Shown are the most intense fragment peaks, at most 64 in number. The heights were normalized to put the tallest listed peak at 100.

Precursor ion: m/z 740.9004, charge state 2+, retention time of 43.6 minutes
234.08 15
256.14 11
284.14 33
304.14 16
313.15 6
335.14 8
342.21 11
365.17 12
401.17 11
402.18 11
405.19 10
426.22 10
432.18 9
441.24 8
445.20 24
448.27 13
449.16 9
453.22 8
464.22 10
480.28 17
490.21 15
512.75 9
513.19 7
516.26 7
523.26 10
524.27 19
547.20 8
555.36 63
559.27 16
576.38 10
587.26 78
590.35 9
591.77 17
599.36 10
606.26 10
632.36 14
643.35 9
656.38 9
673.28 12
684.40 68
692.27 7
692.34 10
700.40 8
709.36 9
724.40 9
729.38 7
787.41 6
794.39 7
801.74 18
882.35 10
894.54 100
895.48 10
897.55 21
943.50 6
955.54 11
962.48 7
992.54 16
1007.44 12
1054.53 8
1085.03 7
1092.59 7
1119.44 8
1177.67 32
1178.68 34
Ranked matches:
1. VGM[+15.9949]PWPLEPLGLR (confidence 0.90)
PTMs: oxidation on M3
Elemental formula: C69H109N17O17S
Theoretical neutral mass: 1479.7908 Da
Precursor mass error: -3.1 ppm
Intensity explained: 40%
Bonds covered: 4 of 12
Source protein: 2-oxoacid ferredoxin oxidoreductase Vor (vor, A0A0H3CCR2)
Organism: Caulobacter vibrioides
Neutral mass: 1479.786 Da
Order taken from the database: V1-M3, P4-W5, P6-L7, P9-R13
Ion assignments: 894.54: y8, 587.26: b5, 684.40: y6, 555.36: y5, 1178.68: y10 M+1, 1177.67: y10, 304.14: b3, 559.27: a5

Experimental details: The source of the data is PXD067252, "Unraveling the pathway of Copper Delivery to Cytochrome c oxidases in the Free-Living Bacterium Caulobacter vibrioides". The specimen is from Caulobacter vibrioides NA1000. Experimental condition: strain: NA1000; material: whole cells. Proteolysis: trypsin. The mass spectrometer was timsTOF Pro.